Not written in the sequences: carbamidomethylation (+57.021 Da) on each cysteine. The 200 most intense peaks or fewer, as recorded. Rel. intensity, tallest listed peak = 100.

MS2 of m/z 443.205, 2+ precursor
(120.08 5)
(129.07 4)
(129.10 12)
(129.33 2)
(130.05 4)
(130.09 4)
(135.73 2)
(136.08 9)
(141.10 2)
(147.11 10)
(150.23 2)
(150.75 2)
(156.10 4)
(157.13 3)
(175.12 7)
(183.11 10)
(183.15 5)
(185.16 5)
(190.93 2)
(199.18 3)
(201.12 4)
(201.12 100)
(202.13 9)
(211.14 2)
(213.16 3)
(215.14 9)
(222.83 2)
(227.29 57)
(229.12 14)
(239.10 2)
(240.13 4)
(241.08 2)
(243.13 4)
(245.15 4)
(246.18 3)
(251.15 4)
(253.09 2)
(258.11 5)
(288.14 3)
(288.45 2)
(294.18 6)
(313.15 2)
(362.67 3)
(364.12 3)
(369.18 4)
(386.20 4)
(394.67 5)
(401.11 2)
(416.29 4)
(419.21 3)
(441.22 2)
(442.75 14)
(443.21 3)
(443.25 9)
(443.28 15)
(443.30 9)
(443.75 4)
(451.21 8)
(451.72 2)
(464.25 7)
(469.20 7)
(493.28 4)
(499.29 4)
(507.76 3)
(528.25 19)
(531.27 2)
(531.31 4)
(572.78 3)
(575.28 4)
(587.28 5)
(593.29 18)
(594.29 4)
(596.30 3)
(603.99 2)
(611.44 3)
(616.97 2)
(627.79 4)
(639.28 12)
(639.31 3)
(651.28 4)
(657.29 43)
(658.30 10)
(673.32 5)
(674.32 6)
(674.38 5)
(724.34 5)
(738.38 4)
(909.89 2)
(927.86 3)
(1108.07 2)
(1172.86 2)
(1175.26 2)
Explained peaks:
147.11,y(1)+ +K
294.18,y(2)+ +F
441.22,y(3)+ +M[+15.9949]
528.25,y(4)+ +S
657.29,y(5)+ +E
229.12,b(2)+ +DL
129.10,y(1)-H2O+
130.09,y(1)-NH3+
464.25,y(4)-CH4SO+
593.29,y(5)-CH4SO+
639.28,y(5)-H2O+
201.12,a(2)+
364.12,internal ESM[+15.9949]
120.08,imm(F)
202.13,a(2)+ isotope
594.29,y(5)-CH4SO+ isotope
658.30,y(5)+ isotope
Suggested sequence: DLESM[+15.9949]FK
Match confidence: high, 99%
Modified residues: oxidation on M5; Elemental formula: C38H60N8O14S; Share of listed intensity explained: 43%; Backbone bonds with an ion: 5 of 6; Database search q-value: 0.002; Protein: EF-hand domain-containing protein D1 (EFHD1, Q9BUP0); Position in protein: 94-100; Taxon: Homo sapiens; Stretches of unproven order: D1-L2

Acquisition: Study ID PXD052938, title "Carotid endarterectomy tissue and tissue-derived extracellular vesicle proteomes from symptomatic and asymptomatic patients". organism=Homo sapiens. The peptides come from proteins digested with trypsin. Fragmentation by HCD; spectra measured on Orbitrap Exploris 480.